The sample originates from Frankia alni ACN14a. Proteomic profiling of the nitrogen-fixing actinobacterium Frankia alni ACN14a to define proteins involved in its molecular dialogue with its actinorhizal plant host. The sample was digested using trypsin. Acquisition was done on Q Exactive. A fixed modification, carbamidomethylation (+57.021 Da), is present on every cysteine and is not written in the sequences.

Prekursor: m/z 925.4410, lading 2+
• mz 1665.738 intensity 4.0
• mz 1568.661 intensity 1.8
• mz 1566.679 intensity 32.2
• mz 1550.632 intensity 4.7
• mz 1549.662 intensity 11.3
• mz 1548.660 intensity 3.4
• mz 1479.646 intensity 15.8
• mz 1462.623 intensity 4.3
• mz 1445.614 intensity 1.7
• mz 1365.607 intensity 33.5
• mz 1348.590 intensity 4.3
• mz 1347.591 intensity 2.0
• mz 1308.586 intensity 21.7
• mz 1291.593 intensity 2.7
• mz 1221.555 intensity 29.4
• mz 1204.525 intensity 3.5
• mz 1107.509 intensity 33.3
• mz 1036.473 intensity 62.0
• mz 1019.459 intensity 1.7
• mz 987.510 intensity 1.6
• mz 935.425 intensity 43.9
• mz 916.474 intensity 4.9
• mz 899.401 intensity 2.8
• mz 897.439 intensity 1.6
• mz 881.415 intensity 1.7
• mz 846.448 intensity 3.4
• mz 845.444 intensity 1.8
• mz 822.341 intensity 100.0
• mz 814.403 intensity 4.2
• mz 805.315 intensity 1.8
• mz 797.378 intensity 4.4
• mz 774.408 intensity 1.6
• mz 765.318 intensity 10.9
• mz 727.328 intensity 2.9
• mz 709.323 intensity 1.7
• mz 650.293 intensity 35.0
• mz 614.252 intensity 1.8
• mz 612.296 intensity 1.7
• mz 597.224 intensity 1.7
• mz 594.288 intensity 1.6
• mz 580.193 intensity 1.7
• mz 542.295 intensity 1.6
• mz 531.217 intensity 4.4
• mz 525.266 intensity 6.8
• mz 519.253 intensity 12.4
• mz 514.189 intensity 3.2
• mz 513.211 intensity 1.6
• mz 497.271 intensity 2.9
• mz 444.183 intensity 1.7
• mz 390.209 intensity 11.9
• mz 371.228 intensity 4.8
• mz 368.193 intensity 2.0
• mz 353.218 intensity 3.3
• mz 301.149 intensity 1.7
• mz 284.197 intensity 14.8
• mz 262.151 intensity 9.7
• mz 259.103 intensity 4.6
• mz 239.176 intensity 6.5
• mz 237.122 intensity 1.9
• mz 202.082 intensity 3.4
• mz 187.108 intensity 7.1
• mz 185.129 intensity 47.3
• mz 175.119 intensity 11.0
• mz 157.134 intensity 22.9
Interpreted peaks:
157.134,a2
175.119,y1
185.129,b2
187.108,VS internal
202.082,SN internal
259.103,SNG internal
262.151,y2
284.197,b3
301.149,VSN internal
353.218,b4-H2O
371.228,b4
390.209,y3
519.253,y4
525.266,b6-NH3
542.295,b6
612.296,b7-NH3
650.293,y5
765.318,y6
797.378,b9-NH3
805.315,y7-NH3
814.403,b9
822.341,y7
881.415,y17-NH3^2+
897.439,b10-H2O
935.425,y8
1036.473,y9
1107.509,y10
1204.525,y11-NH3
1221.555,y11
1308.586,y12
1347.591,y13-H2O
1348.590,y13-NH3
1365.607,y13
1462.623,y14-NH3
1479.646,y14
1548.660,y15-H2O
1549.662,y15-NH3
1566.679,y15
1665.738,y16
Ranking:
  ALVSNGSNATIGDMEQSR - almost certain
Modifications: none | Chemical formula: C73H124N24O30S | Explained intensity: 91% | Backbone bonds with an ion: 16 of 17 | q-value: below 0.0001 | Protein match: Uncharacterized protein (FRAAL4357, Q0RHM7) | Protein positions: 342-359 | Organism: Frankia alni | Observed mass: 1848.867 Da